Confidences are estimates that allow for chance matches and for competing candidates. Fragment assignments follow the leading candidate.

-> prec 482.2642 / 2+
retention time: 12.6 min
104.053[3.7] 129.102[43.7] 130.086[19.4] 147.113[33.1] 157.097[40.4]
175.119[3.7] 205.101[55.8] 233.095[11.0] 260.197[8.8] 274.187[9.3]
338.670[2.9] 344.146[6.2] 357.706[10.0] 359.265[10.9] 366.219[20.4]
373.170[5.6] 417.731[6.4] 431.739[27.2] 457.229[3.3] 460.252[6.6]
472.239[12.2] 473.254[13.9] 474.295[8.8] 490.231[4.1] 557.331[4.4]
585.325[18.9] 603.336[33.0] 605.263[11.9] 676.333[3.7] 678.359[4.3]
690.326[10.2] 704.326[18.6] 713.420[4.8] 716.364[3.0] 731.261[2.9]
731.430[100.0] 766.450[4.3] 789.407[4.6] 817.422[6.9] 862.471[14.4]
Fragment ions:
m/z 104.053: M immonium
m/z 129.102: y1-H2O
m/z 130.086: y1-NH3
m/z 147.113: y1
m/z 205.101: a2
m/z 233.095: b2
m/z 260.197: y2
m/z 344.146: int. EDV
m/z 357.706: y6-NH3++
m/z 359.265: y3
m/z 366.219: y6++
m/z 373.170: int. KED
m/z 431.739: y7++
m/z 457.229: int. EDVL
m/z 472.239: int. KEDV
m/z 473.254: precursor-H2O++
m/z 474.295: y4
m/z 490.231: b4
m/z 585.325: y5-H2O
m/z 603.336: y5
m/z 605.263: b5
m/z 676.333: a6
m/z 704.326: b6
m/z 713.420: y6-H2O
m/z 731.430: y6
m/z 862.471: y7
Peptide: TMKEDVLK, high
PTMs: none
Monoisotopic mass: 962.5107 Da
Share of listed intensity explained: 82%
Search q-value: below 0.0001
From protein: Two component transcriptional regulator, winged helix family (Celly_3283, F0RF83)
Residues: 87-94
Neutral mass: 962.514 Da

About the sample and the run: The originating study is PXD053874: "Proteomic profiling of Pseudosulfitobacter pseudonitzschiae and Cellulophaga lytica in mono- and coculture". The study's record names Cellulophaga lytica and Pseudosulfitobacter pseudonitzschiae. Sample details: material: cells from agar colonies; medium: RMAR agar (1.2% agar). For digestion, trypsin was used. Mass spectrometer Orbitrap Exploris 480, fragmentation HCD.